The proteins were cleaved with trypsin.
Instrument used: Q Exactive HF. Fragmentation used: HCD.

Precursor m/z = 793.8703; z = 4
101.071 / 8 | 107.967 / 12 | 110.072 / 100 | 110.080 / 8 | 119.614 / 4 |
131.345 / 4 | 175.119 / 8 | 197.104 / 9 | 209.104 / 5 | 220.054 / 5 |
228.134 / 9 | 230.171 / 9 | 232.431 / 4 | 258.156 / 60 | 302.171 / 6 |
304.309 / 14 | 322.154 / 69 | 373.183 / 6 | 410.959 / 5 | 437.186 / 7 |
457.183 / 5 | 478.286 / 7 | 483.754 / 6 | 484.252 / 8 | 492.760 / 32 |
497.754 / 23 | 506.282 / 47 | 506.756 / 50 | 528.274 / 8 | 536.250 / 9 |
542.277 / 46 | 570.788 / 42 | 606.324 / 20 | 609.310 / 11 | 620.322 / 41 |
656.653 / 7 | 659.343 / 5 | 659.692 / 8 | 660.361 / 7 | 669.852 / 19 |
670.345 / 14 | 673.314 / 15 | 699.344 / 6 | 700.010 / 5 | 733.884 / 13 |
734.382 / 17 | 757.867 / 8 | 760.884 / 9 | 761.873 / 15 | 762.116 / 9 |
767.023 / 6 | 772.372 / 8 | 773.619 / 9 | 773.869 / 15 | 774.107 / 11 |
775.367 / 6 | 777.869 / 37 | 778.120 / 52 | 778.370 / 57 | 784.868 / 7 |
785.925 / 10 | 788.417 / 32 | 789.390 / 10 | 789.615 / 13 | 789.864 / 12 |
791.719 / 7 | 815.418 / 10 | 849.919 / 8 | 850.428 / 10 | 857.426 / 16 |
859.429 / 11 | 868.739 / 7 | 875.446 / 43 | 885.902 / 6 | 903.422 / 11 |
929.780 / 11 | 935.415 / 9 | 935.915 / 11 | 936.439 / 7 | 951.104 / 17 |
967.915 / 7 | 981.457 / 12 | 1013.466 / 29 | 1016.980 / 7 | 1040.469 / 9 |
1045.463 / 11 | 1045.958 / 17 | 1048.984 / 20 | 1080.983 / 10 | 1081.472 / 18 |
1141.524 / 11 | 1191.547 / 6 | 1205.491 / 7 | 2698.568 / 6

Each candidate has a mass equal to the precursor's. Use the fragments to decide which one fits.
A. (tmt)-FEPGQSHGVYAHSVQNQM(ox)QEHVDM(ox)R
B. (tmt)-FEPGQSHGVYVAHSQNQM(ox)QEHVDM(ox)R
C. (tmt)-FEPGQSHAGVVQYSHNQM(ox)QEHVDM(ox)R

(tmt)-FEPGQSHAGVVQYSHNQM(ox)QEHVDM(ox)R, listed as C. Matched fragment ions of the b and y series: 16 for A, 15 for B and 22 for C.

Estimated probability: 99%
Peak assignments:
- 101.071: imm(Q)
- 110.072: imm(H)
- 175.119: y1
- 209.104: internal HA
- 228.134: internal VQ
- 230.171: cleaved tag
- 258.156: y2-CH4SO
- 322.154: y2
- 373.183: y3-CH4SO
- 437.186: y3
- 478.286: a2
- 497.754: b7-H2O++
- 506.282: b2
- 506.756: b7++
- 536.250: y4
- 542.277: b8++
- 570.788: b9++
- 609.310: y5-CH4SO
- 620.322: b10++
- 656.653: b16+++
- 660.361: b4
- 669.852: b11++
- 673.314: y5
- 699.344: b17+++
- 733.884: b12++
- 734.382: b12++ iso1
- 777.869: parent-CH4SO++++
- 778.120: parent-CH4SO++++ iso1
- 778.370: parent-CH4SO++++ iso2
- 788.417: b5
- 789.615: parent-NH3++++
- 789.864: parent-NH3++++ iso1
- 815.418: b13++
- 849.919: b14-H2O++
- 850.428: b14-NH3++
- 857.426: b6-H2O
- 875.446: b6
- 951.104: b23+++
- 1013.466: y17-CH4SO++
- 1045.463: y17++
- 1045.958: y17++ iso1
- 1048.984: y18-CH4SO++
- 1080.983: y18++
- 1205.491: y9